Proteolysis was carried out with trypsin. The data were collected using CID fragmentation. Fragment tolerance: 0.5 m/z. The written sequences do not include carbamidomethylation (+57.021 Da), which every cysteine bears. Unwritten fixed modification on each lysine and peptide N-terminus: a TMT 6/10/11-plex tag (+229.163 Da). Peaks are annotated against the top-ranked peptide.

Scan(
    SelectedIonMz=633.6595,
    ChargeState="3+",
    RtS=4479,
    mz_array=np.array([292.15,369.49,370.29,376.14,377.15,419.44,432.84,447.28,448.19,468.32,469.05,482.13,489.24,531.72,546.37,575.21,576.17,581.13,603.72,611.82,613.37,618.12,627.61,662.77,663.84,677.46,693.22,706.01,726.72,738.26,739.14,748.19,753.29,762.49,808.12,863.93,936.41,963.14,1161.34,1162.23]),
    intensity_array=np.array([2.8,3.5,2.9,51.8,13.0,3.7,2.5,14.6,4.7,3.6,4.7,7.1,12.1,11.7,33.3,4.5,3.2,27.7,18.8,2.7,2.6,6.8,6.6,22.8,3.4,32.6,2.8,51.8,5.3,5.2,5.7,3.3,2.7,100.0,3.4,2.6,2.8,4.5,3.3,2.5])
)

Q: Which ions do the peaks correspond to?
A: 376.14 y1, 489.24 y2, 693.22 y4, 936.41 y6, 662.77 y9^2+, 963.14 b5, 482.13 b5^2+, 603.72 b7^2+, 677.46 b8^2+, 706.01 b9^2+, 762.49 b10^2+, 753.29 b10-18^2+, 546.37 y3 or b6^2+, 377.15 y1 M+1

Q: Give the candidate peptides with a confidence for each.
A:
1. WCCQVQDFGLK (0.99)

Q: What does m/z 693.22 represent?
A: Ion y4 is the peak at m/z 693.22: the last 4 residues (FGLK), charge 1+.